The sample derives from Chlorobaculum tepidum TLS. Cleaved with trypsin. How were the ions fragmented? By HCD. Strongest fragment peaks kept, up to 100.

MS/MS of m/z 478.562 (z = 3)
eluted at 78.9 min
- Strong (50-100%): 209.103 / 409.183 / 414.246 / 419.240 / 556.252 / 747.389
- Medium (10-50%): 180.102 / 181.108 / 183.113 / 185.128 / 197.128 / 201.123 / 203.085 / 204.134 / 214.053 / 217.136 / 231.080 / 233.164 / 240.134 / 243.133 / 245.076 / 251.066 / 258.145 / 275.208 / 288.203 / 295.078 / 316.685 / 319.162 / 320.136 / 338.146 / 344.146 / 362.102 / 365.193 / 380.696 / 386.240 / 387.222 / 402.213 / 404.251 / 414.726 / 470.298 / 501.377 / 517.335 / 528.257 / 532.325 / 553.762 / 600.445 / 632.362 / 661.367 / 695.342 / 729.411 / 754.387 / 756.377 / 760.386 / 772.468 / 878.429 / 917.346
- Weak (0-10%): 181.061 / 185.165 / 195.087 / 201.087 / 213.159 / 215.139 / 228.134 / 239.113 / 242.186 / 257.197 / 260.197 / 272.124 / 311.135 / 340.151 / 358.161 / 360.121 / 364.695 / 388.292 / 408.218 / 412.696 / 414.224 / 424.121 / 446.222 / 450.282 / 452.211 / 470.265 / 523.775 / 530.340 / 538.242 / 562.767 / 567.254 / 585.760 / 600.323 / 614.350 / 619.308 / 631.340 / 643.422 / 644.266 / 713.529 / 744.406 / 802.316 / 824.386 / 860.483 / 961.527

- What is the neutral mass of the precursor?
  1432.664 Da, the result of (m/z minus 1.00728) times 3.

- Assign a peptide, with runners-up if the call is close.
  HAEAFMDDIEKK
Confidence: 0.99

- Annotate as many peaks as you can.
  y2 +KK: 275.208
y3 +E: 404.251
y4 +I: 517.335
y5 +D: 632.362
y5++: 316.685
y6 +D: 747.389
y7 +M: 878.429
b2 +HA: 209.103
b3 +E: 338.146
b4 +A: 409.183
b5 +F: 556.252
b6++ +M: 344.146
b7 +D: 802.316
b8 +D: 917.346
y2-H2O: 257.197
y3-H2O: 386.240
y3-NH3: 387.222
y5-H2O: 614.350
y6-H2O++: 365.193
b3-H2O: 320.136
b5-H2O: 538.242
a2: 181.108
a5: 528.257
int(AEA): 272.124
int(MDD): 362.102
Probably co-isolated: EDIVLLKK, 2+, precursor 479.30. Ions: b2 245.076, b3 358.161, y3 388.292, y4 501.377, y5 600.445, y6 713.529